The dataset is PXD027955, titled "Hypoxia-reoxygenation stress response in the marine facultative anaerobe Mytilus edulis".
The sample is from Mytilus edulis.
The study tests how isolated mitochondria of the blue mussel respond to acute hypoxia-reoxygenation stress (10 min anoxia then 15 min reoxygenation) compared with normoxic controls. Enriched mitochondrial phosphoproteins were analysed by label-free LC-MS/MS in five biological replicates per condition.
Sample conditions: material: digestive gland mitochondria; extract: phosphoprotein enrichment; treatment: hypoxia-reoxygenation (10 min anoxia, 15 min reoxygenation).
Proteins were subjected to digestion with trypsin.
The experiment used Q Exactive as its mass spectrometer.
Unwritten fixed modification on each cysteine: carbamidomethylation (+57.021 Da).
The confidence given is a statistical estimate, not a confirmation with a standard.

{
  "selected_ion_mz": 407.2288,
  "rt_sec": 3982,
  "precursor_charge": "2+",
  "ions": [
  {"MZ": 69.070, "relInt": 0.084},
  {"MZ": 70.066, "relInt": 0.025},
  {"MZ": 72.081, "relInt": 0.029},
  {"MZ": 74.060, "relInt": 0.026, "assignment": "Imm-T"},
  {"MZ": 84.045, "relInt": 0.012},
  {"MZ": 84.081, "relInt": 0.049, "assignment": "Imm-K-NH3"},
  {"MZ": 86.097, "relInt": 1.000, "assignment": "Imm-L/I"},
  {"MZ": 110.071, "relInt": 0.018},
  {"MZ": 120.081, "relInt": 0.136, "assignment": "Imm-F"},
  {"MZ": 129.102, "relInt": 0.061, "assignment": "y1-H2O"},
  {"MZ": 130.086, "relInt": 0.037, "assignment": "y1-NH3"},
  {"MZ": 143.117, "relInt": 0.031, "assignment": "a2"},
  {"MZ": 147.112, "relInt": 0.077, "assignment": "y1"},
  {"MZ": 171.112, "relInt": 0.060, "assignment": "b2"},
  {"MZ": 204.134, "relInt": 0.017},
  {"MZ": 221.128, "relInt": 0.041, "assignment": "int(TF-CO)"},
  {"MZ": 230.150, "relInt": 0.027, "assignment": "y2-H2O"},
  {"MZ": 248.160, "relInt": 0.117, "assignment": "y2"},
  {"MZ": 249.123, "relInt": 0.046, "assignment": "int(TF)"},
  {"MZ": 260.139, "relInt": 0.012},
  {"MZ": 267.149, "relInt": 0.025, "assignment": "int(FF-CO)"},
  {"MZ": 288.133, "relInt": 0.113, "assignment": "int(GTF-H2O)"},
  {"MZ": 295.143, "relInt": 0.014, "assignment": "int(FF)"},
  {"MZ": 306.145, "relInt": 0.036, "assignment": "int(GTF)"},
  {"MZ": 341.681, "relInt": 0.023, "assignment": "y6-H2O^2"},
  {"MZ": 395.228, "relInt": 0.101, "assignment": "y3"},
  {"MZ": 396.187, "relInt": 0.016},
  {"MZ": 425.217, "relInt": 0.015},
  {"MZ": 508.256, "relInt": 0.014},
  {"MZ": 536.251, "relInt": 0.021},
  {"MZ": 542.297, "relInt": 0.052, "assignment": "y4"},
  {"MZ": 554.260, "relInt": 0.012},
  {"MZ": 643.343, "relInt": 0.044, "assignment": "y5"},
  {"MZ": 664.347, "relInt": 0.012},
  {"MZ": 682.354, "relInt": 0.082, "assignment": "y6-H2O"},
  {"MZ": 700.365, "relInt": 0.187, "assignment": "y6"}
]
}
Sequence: IGTFFTK
Match confidence: confident, 99%
Not ruled out: nothing close
Molecular formula: C40H60N8O10 | Calculated monoisotopic mass: 812.4432 Da | Mass error: -0.2 ppm | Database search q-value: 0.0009 | Protein match: glutamate-5-semialdehyde dehydrogenase (MEDL_37735, A0A8S3SSL5) | Residues: 86-92 | Residues the ladder does not order: none